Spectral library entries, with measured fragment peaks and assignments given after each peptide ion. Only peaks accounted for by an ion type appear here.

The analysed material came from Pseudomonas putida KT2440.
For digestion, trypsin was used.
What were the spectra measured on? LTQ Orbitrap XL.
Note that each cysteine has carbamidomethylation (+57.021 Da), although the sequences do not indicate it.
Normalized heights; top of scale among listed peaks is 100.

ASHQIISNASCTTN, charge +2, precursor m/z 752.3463
  133.061, 31 (y1)
  234.108, 100 (y2)
  417.212, 7 (b8-H2O^2+)
  424.194, 29 (b4)
  537.276, 87 (b5)
  650.357, 50 (b6)
  922.467, 32 (b9)
  1009.490, 38 (b10)
Est. probability: 0.99